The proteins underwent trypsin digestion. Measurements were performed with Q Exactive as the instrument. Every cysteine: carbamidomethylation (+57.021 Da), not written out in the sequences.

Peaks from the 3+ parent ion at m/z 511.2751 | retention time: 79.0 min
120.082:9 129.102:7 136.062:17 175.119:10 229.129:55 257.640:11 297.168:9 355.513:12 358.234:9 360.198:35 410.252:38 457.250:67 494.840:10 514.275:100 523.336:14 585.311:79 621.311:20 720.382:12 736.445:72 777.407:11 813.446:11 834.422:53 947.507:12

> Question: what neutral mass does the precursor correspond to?
Mass (neutral) 1530.803 Da, computed as (m/z − 1.00728) × 3.

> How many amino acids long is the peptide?
16 residues long.

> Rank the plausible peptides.
RAS[Phospho]LLVGGLAGPGGAR
Confidence in the match: 0.99

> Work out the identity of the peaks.
175.119 → y_1
229.129 → y_5(2+)
257.640 → y_6(2+)
297.168 → b_3-98
360.198 → y_4
410.252 → b_4-98
457.250 → y_5
514.275 → y_6
523.336 → b_5-98
585.311 → y_7
621.311 → b_5
720.382 → b_6
736.445 → b_8-98
777.407 → b_7
834.422 → b_8
947.507 → b_9

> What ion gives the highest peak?
Peak at m/z 514.275, assigned y_6: the last 6 residues (GPGGAR), charge 1+.

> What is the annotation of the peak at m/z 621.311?
At m/z 621.311 the ion is b_5, which denotes the first 5 residues (RASLL), charge 1+.

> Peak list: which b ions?
b5, b6, b7, b8 and b9.